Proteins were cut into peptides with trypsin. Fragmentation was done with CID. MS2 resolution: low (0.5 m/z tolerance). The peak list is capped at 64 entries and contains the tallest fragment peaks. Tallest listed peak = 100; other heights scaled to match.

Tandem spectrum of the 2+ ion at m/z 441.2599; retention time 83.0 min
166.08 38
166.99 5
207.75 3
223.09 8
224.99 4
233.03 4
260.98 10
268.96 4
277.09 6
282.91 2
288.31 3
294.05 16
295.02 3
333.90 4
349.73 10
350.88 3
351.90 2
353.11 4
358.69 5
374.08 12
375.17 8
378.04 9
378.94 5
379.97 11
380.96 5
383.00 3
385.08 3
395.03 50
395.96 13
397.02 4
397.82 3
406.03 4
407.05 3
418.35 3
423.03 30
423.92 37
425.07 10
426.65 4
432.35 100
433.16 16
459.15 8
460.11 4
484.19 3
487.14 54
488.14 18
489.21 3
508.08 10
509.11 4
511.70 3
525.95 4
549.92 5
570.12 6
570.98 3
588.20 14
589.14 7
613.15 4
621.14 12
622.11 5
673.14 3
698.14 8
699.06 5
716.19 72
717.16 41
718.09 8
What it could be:
1. IFILTQF (confidence 0.98)
Modifications: none | Formula: C45H68N8O10 | Calculated monoisotopic mass: 880.5058 Da | Explained intensity: 65% | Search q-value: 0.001
Explained peaks: y1 166.08, a2 233.03, b2 260.98, y2 294.05, b3 374.08, y3-NH3 378.04, y3 395.03, y3 M+1 395.96, precursor-H2O^2+ 432.35, a4 459.15, b4 487.14, b4 M+1 488.14, y4 508.08, y4 M+1 509.11, b5-H2O 570.12, b5-H2O M+1 570.98, b5 588.20, y5 621.14, y5 M+1 622.11, b6 716.19, b6 M+1 717.16